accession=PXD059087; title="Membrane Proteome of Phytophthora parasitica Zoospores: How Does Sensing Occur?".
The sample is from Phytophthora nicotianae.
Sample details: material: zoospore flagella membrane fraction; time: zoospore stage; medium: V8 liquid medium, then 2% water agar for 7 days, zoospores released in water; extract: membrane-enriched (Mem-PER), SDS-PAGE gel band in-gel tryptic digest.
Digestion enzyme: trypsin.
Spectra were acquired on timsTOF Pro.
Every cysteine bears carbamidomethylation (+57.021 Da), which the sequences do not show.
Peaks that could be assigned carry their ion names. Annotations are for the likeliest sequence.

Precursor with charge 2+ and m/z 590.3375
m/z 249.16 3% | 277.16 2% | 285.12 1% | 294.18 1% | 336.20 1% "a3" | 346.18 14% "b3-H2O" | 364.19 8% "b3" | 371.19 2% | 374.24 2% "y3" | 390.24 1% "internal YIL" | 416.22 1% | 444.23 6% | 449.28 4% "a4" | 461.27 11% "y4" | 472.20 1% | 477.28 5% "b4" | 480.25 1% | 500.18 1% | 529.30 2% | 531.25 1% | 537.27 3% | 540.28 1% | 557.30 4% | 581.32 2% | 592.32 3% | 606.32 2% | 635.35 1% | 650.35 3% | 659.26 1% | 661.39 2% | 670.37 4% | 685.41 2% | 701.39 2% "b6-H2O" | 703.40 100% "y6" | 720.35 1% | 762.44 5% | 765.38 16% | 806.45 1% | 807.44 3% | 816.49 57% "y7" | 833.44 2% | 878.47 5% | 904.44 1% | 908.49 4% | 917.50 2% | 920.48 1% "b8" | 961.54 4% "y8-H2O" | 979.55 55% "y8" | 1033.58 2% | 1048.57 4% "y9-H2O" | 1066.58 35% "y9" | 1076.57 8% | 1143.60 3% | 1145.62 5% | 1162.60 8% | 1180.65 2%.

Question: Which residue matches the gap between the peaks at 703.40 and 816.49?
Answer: Peak-to-peak difference 113.09; matches leucine or isoleucine (L/I), residue mass 113.08.

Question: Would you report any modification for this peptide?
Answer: No, none to report.

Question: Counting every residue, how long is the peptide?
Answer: Number of residues: 10.

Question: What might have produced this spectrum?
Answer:
1. LSYILESNIK 99%